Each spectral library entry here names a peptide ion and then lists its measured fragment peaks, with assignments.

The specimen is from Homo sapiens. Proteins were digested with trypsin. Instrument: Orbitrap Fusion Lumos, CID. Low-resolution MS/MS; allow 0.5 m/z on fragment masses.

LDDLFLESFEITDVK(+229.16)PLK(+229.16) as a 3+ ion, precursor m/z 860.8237
376.23 16 y(1)
472.41 50 y(4)++
521.78 14 y(5)++
579.49 16 y(6)++
586.42 99 y(3)
587.41 14 y(3) iso1
629.85 14 y(7)++
686.53 16 y(8)++
708.93 7 y(14)+++
717.35 7 b(6)
747.03 15
750.92 17 y(9)++
759.10 14
784.55 13
794.61 12
813.43 9
824.70 22 y(10)++
840.68 6
843.02 8
846.41 9 b(7)
847.41 7
848.79 10
849.91 7
868.15 16 y(11)++
892.45 15
915.41 12 b(8)-H2O
924.60 7
932.54 32 y(12)++
933.26 14
941.48 10
967.43 8
980.08 9 y(13)-H2O++
989.21 65 y(13)++
997.15 8
998.16 100 b(15)++
1062.87 31 y(14)++
1119.88 18
1120.76 9
1176.78 28 y(16)++
1637.97 8 b(14)
P(correct): 99%

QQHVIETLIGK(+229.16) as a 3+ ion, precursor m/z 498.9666
230.14 2
273.74 15 y(3)++
330.20 2
376.29 14 y(1)
377.18 2
380.62 2
392.22 23
409.52 1
418.89 3 b(7)++
432.63 6
433.30 84 y(2)
434.28 9 y(2) iso1
442.36 2
452.56 3
457.88 3
461.42 8
466.40 27 b(8)-H2O++
467.42 3
475.34 89 b(8)++
476.46 3
481.10 7
482.20 2
483.31 2
487.16 7
489.28 2
490.31 3
492.92 6
503.64 1
517.90 7
522.78 14 b(9)-H2O++
523.41 9
531.99 100 b(9)++
546.39 40 y(3)
547.36 7 y(3) iso1
551.40 5
560.45 16 b(10)++
836.46 2 b(7)
932.47 2 b(8)-NH3
949.51 11 b(8)
950.58 4 b(8) iso1
P(correct): 99%

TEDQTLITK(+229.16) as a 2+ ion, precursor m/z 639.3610
376.24 35 y(1)
377.27 4 y(1) iso1
458.09 3
474.11 4 b(4)
476.28 4
477.30 100 y(2)
478.28 10 y(2) iso1
515.46 4
524.28 11 y(7)++
558.17 4 b(5)-NH3
575.17 8 b(5)
587.27 4
589.56 4
590.40 73 y(3)
591.36 11 y(3) iso1
617.26 4
621.35 16
622.22 6
630.29 18 precursor-H2O++
630.93 9
652.23 5
670.25 23 b(6)-H2O
671.27 8
672.37 3
688.30 28 b(6)
689.26 7 b(6) iso1
691.31 3
703.42 17 y(4)
704.34 5 y(4) iso1
765.31 4
783.40 24 b(7)-H2O
784.40 9 b(7)-H2O iso1
801.36 33 b(7)
802.34 7 b(7) iso1
804.53 10 y(5)
884.40 9 b(8)-H2O
885.33 3
902.41 15 b(8)
903.36 3 b(8) iso1
1047.56 4 y(7)
P(correct): 99%

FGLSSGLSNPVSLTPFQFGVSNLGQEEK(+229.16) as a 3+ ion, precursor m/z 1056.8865
376.28 5 y(1)
505.32 6 y(2)
634.41 4 y(3)
782.95 4 y(12)++
819.44 30 y(5)
820.44 14 y(5) iso1
845.44 4 b(9)-H2O
846.41 6 b(9)-NH3
863.42 5 b(9)
896.99 8
905.23 82 y(14)++
905.99 19
932.56 7 y(6)
940.63 9 b(18)++
946.71 7 y(15)-H2O++
955.78 100 y(15)++
956.60 15
1012.26 7 y(16)++
1018.84 5 b(20)++
1133.64 13 y(8)
1134.65 9 y(8) iso1
1145.07 6
1146.20 5
1153.47 8 y(19)++
1154.19 24
1175.88 33 b(23)++
1176.66 14
1211.08 6
1241.71 11 b(13)-H2O
1242.63 6
1254.45 5 y(21)++
1259.74 20 b(13)
1260.71 17 b(13) iso1
1289.71 5 y(10)
1290.77 7
1342.76 9 b(14)-H2O
1343.76 6
1360.76 20 b(14)
1361.78 13 b(14) iso1
1397.86 7
P(correct): 99%